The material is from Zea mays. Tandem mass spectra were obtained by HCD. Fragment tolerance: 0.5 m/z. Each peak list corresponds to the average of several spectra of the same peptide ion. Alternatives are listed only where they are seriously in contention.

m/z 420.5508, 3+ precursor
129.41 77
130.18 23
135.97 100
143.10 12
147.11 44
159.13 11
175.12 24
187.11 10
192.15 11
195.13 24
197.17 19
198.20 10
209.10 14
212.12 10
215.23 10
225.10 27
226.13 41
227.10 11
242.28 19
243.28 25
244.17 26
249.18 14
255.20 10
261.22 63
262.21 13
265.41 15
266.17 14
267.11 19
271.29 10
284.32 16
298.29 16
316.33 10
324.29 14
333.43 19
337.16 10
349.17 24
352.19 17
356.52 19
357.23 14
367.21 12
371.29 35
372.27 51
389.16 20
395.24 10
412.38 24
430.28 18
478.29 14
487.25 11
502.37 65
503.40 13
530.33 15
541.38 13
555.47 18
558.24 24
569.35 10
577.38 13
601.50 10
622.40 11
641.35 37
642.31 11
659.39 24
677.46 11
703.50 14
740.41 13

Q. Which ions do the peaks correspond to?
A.
- y1, 147.11
- y2, 261.22
- y3, 389.16
- y4, 502.37
- b3, 430.28
- b4, 487.25
- b5, 558.24
- b6, 659.39
- y3-NH3, 372.27
- b7-H2O, 740.41
- y2-NH3 or b4++, 244.17
- imm(Y), 135.97
- y4 iso1, 503.40

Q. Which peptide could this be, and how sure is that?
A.
1. YEHGATVLQNK | 0.99

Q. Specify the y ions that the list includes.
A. y1, y2, y3 and y4.

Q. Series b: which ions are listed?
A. b3, b4, b5 and b6.

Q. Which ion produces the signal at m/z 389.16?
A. The annotation at m/z 389.16 is y3, which stands for the last 3 residues (QNK), charge 1+.